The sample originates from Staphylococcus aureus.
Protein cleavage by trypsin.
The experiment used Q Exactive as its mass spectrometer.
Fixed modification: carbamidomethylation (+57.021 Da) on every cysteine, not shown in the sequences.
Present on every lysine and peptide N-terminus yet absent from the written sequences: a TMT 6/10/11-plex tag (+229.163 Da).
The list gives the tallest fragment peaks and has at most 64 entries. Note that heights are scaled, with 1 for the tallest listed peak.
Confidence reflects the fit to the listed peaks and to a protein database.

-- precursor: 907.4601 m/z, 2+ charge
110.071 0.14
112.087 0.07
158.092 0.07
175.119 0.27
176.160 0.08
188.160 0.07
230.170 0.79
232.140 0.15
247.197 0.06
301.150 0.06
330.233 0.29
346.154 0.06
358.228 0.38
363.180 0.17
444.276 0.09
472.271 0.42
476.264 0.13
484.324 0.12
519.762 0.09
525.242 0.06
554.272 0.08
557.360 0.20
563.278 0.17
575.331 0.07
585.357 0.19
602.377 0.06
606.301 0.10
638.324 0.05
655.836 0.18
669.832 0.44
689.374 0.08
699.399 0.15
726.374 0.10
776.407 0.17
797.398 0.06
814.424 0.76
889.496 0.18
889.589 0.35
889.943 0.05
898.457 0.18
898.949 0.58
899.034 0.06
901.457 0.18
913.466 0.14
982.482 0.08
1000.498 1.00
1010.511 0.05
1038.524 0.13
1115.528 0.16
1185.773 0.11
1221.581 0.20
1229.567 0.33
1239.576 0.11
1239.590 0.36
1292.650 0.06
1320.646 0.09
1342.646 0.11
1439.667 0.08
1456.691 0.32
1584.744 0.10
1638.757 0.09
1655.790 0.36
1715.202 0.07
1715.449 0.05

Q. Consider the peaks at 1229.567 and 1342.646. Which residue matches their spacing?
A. They sit 113.079 apart, and that matches leucine or isoleucine (L/I) (residue mass 113.084).

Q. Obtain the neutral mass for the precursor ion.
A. The value is 1812.906 Da, the product of (m/z − 1.00728) and 2.

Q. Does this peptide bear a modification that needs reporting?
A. No, none to report.

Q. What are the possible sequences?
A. QNINDSHSNVIMGR (99%)

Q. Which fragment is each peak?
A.
  110.071 Imm-H
  112.087 Imm-R-NH3
  158.092 y1-NH3
  175.119 y1
  230.170 whole tag
  232.140 y2
  301.150 int SNV
  330.233 a1
  346.154 y3-NH3
  358.228 b1
  363.180 y3
  444.276 a2
  472.271 b2
  476.264 y4
  519.762 b7²⁺
  554.272 b8-H2O²⁺
  557.360 a3
  563.278 b8²⁺
  575.331 y5
  585.357 b3
  669.832 b10²⁺
  689.374 y6
  699.399 b4
  726.374 b11²⁺
  776.407 y7
  797.398 b5-NH3
  814.424 b5
  898.457 p-H2O²⁺
  898.949 p-NH3²⁺
  901.457 b6
  913.466 y8
  982.482 y9-H2O
  1000.498 y9
  1038.524 b7
  1115.528 y10
  1221.581 b9-H2O
  1229.567 y11
  1239.590 b9
  1320.646 b10-H2O
  1342.646 y12
  1439.667 y13-NH3
  1456.691 y13

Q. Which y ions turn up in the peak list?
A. y1, y2, y3, y4, y5, y6, y7, y8, y9, y10, y11, y12 and y13.

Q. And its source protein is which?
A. Uncharacterized RNA methyltransferase SAV1897 (SAV1897, Q99SY9), residues 244 to 257.